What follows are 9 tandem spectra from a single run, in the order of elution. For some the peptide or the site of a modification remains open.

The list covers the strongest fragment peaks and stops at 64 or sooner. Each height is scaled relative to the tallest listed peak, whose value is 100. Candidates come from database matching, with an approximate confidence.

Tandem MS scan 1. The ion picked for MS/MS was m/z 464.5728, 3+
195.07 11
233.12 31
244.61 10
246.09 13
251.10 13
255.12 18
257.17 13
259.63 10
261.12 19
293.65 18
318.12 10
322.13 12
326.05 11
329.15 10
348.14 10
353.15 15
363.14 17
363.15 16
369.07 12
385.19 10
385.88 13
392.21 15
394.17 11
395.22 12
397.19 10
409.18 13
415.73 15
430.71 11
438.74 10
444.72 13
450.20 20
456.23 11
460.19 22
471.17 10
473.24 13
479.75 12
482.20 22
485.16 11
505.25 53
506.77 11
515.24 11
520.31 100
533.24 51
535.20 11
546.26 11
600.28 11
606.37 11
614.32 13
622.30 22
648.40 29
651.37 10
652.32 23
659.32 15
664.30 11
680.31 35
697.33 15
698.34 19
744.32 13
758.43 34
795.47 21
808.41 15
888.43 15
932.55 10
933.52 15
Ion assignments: 460.19 -> b4, 520.31 -> y4, 614.32 -> y10-17^2+, 648.40 -> y5, 680.31 -> b6-64, 744.32 -> b6, 795.47 -> y6, 808.41 -> b7-64, 932.55 -> y7
Candidates:
* M(+15.99)PSQHFKPYLK, probability 85%
Calculated mass: 1390.7067 Da

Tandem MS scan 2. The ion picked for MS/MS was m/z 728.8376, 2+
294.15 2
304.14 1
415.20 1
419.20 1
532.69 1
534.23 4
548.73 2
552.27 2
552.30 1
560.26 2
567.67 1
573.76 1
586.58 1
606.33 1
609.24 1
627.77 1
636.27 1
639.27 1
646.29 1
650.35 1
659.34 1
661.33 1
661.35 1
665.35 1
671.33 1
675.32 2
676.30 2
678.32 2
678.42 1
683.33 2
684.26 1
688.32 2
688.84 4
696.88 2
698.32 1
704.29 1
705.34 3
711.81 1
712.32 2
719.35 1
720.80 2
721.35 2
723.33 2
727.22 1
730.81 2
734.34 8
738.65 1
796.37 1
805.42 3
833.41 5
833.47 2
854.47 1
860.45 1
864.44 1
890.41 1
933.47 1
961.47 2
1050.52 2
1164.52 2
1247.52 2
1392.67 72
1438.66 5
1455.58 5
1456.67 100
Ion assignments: 294.15 -> y2, 419.20 -> b3, 534.23 -> b4, 659.34 -> y6-64, 723.33 -> y6, 734.34 -> b6, 805.42 -> a7, 833.41 -> b7, 933.47 -> a8, 961.47 -> b8, 1456.67 -> prec
Candidates:
* RFDDTVVQSDM(+15.99)K, probability 90%
Calculated mass: 1455.6664 Da

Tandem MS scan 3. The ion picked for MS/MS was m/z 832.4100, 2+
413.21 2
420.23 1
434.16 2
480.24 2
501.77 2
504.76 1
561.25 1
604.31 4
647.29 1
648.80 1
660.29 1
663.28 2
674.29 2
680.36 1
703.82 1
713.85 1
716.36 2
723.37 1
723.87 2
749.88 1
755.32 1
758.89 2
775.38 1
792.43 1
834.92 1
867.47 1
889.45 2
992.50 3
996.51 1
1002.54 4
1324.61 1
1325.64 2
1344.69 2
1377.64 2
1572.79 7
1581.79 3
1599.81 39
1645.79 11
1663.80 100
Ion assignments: 420.23 -> y3, 434.16 -> b4, 501.77 -> y8^2+, 604.31 -> y5, 723.37 -> y12^2+, 749.88 -> y13-18^2+, 758.89 -> y13^2+, 867.47 -> b8-64, 889.45 -> y7, 996.51 -> b9-64, 1002.54 -> y8, 1344.69 -> y11, 1663.80 -> prec
Candidates:
* M(+15.99)ATNLDIREPSC(+57.02)LK, probability 90%
Calculated mass: 1662.8069 Da

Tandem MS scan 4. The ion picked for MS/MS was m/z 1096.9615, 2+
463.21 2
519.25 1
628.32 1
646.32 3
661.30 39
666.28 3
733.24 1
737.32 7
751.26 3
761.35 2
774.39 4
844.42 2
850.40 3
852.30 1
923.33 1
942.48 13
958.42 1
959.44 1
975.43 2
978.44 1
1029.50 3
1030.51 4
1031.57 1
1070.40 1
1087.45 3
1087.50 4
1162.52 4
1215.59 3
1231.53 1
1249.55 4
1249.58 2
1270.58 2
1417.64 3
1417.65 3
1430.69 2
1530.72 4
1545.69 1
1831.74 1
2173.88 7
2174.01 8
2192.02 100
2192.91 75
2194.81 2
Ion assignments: 519.25 -> y4, 666.28 -> y5, 733.24 -> b8-18, 737.32 -> y6, 751.26 -> b8, 850.40 -> y7, 852.30 -> b9, 923.33 -> b10, 975.43 -> y17^2+, 1070.40 -> b11, 1270.58 -> y10, 2192.91 -> prec
Candidates:
* GADSDASM(+15.99)TAFC(+57.02)LIAM(+15.99)QESR, probability 90%
Calculated mass: 2191.9184 Da

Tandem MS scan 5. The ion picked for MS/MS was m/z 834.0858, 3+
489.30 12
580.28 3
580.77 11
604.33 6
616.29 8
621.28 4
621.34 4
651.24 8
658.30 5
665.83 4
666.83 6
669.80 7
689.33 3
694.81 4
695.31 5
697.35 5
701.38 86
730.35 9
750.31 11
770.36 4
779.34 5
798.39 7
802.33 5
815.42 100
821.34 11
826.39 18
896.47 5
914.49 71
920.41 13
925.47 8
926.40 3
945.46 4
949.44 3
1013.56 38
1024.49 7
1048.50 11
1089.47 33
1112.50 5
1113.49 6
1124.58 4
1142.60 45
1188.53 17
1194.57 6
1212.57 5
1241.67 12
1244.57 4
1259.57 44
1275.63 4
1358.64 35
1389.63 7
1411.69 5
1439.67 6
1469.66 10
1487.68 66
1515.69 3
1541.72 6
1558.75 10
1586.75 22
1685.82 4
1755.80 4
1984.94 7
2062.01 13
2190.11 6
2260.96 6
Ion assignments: 489.30 -> y5, 604.33 -> y6, 621.28 -> b11-18^2+, 621.34 -> y12^2+, 651.24 -> internal-PGM(+15.99)SFD, 701.38 -> y7, 798.39 -> y8-17, 815.42 -> y8, 896.47 -> y9-18, 914.49 -> y9, 945.46 -> y18-18^2+, 1013.56 -> y10, 1089.47 -> b9, 1124.58 -> y11-18, 1142.60 -> y11, 1188.53 -> b10, 1241.67 -> y12, 1259.57 -> b11, 1358.64 -> b12, 1469.66 -> b13-18, 1487.68 -> b13, 1558.75 -> a14, 1586.75 -> b14, 1685.82 -> b15, 2062.01 -> y20, 2190.11 -> y21
Candidates:
* YFKPGM(+15.99)SFDVAVEVVNPDGTLAK, probability 99%
Calculated mass: 2499.2356 Da

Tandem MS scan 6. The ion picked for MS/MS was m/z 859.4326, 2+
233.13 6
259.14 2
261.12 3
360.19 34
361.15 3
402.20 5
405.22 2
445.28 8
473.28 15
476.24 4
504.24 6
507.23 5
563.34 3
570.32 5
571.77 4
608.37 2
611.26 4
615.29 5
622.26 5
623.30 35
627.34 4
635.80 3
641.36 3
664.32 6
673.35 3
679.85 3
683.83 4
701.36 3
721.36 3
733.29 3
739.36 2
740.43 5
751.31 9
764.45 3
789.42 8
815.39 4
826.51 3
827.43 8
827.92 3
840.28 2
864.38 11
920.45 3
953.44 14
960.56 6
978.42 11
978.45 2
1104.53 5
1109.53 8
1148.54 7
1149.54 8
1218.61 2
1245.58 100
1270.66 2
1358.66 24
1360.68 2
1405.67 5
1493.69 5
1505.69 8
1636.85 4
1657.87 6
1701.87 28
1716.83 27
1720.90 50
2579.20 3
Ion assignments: 259.14 -> y2-17, 360.19 -> b3, 445.28 -> a4, 473.28 -> b4, 507.23 -> y4, 570.32 -> b5, 622.26 -> y5, 623.30 -> y11^2+, 627.34 -> b6, 733.29 -> y6-18, 740.43 -> b7, 751.31 -> y6, 827.43 -> prec-64^2+, 864.38 -> y7, 978.42 -> y8, 1148.54 -> y10, 1149.54 -> y10 iso1, 1245.58 -> y11, 1358.66 -> y12, 1505.69 -> y13
Candidates:
* VLM(+15.99)LPGLNLEDC(+57.02)ATR, probability 99%
Calculated mass: 1716.8539 Da

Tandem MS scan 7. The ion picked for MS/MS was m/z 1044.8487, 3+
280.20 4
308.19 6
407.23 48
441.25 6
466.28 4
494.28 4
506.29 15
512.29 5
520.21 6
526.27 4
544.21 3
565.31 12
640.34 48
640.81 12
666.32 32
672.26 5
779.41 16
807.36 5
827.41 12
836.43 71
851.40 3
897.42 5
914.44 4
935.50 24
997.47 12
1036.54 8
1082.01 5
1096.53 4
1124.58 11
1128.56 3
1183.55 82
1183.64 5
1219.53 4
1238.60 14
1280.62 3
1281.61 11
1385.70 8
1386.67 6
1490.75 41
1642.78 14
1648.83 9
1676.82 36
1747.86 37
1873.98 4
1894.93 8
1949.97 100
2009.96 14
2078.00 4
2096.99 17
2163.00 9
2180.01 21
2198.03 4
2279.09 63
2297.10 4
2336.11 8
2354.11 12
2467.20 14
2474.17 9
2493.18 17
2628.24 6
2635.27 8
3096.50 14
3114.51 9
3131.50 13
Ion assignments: 308.19 -> internal-PPI, 407.23 -> y3, 441.25 -> b4, 494.28 -> b5-18, 506.29 -> y4, 512.29 -> b5, 520.21 -> internal-WAFD, 544.21 -> internal-PC(+57.02)TGQ, 565.31 -> internal-PPIWA, 640.34 -> b6, 666.32 -> y5, 779.41 -> y6, 836.43 -> y7, 897.42 -> b8, 935.50 -> y8, 1036.54 -> y9, 1183.55 -> b11, 1238.60 -> y11, 1280.62 -> b12, 1490.75 -> b14, 1642.78 -> y14, 1648.83 -> a15, 1676.82 -> b15, 1747.86 -> b16, 1894.93 -> b17, 1949.97 -> y17, 2009.96 -> b18, 2096.99 -> b19, 2180.01 -> b20-18, 2198.03 -> b20, 2279.09 -> b21-18, 2297.10 -> b21, 2336.11 -> b22-18, 2354.11 -> b22, 2467.20 -> b23, 2493.18 -> y22
Candidates:
* LPMVAQPC(+57.02)TGQPPIWAFDSTVGLC(+57.02)VPYK, probability 99%
Calculated mass: 3131.5283 Da

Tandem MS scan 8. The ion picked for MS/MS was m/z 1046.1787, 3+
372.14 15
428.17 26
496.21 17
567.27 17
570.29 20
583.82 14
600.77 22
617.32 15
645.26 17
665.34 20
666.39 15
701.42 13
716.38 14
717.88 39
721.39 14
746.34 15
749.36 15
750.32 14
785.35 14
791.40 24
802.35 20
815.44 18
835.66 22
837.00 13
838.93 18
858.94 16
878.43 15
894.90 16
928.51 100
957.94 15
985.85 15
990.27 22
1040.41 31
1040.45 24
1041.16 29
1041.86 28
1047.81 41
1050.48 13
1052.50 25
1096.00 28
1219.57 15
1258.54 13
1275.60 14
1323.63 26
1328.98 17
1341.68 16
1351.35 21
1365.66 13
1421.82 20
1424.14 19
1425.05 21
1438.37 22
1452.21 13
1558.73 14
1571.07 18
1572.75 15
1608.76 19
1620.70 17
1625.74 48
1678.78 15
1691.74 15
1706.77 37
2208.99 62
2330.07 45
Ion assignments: 570.29 -> b5-18, 815.44 -> b7, 894.90 -> y16-18^2+, 928.51 -> b8, 1050.48 -> y9, 1096.00 -> y20-18^2+, 1323.63 -> y24-18^2+, 2208.99 -> y20, 2330.07 -> b21-17
Candidates:
* M(+15.99)VILDINLPTGFTPENSDLEMLSNSVDR, probability 60%

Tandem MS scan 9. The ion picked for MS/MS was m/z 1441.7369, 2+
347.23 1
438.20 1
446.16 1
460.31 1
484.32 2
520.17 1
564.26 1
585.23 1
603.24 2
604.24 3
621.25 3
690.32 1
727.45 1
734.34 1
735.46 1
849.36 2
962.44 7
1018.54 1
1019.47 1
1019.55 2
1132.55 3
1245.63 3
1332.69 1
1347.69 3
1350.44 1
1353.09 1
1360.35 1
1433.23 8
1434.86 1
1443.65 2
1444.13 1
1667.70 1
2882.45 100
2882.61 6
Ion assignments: 347.23 -> y3, 460.31 -> y4, 603.24 -> b6-18, 621.25 -> b6, 734.34 -> b7, 849.36 -> b8, 962.44 -> b9, 1018.54 -> y9, 1019.47 -> b10, 1132.55 -> b11, 1245.63 -> b12, 1332.69 -> y12, 1433.23 -> prec-17^2+, 2882.45 -> prec
Candidates:
* DASM(+15.99)SILDIGLLTGFTVNTNDLDLLSK, probability 90%
Calculated mass: 2881.4631 Da

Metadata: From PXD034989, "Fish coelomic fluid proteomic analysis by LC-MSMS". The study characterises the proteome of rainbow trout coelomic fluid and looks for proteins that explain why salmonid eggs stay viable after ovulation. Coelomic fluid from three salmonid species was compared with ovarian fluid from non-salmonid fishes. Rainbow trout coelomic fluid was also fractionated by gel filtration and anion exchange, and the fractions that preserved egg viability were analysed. The protein sample was treated with trypsin for digestion. Tandem mass spectra were obtained on timsTOF Pro.